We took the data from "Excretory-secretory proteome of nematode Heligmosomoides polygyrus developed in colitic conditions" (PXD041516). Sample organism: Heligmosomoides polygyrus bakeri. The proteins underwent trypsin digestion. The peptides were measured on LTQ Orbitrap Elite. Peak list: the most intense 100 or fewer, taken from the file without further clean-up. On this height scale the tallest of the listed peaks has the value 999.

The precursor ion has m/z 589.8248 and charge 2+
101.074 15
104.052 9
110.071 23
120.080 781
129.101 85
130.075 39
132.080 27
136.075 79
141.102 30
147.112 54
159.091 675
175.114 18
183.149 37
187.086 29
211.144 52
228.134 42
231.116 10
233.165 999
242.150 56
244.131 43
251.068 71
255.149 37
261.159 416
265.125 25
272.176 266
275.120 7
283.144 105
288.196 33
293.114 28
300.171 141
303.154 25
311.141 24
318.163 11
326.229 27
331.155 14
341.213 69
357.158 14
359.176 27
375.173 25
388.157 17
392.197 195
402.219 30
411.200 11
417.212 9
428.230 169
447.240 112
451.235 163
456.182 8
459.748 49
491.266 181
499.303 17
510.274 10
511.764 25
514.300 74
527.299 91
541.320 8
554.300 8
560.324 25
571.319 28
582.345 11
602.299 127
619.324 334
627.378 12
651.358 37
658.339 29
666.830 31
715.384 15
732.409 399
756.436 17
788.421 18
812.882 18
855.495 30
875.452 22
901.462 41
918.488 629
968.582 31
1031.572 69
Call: FLWIQVMNK
Match probability: 0.99
Calculated mass: 1177.6318 Da
Precursor error: +2.8 ppm
Matched intensity: 82%
Bond coverage: 8 of 8
Protein match: Lysozyme-1 (lys-1, G3C8W1)
Measured neutral mass: 1177.635 Da
Residues whose order the peaks leave open: none
Ion assignments: 147.112: y1; 392.197: y3; 491.266: y4; 619.324: y5; 732.409: y6; 459.748: y7++; 1031.572: y8; 261.159: b2; 447.240: b3; 560.324: b4; 918.488: b7; 129.101: y1-H2O; 244.131: y2-NH3; 375.173: y3-NH3; 602.299: y5-NH3; 715.384: y6-NH3; 451.235: y7-NH3++; 901.462: b7-NH3; 233.165: a2; 228.134: int(QV); 231.116: int(VM); 242.150: int(IQ); 272.176: int(LW-CO); 300.171: int(LW); 359.176: int(QVM); 428.230: int(WIQ); 527.299: int(WIQV); 104.052: immonium M; 120.080: immonium F; 159.091: immonium W